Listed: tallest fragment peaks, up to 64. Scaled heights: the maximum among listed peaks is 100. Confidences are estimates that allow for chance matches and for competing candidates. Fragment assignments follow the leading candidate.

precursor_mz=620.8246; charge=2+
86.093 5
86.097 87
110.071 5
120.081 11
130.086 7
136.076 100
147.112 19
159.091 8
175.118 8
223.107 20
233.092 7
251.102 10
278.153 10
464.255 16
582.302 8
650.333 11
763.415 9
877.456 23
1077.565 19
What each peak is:
147.112 y1 +K
278.153 y2 +M
464.255 y4 +SV
650.333 y5 +W
763.415 y6 +L
877.456 y7 +N
1077.565 y9 +SL
251.102 b2 +YS
130.086 y1-NH3
233.092 b2-H2O
223.107 a2
86.097 immonium L/I
136.076 immonium Y
159.091 immonium W
Matches:
1. YSLNLWSVMK (prob. 0.99)
Modified residues: none
Molecular formula: C58H89N13O15S
Error: +2.0 ppm
Share of listed intensity explained: 90%
Bond coverage: 8 of 9
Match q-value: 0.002

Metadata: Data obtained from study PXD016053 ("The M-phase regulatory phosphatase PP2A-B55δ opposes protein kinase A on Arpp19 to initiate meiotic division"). The sample is from Xenopus laevis. Protease used: trypsin. The instrument used was Q Exactive Plus.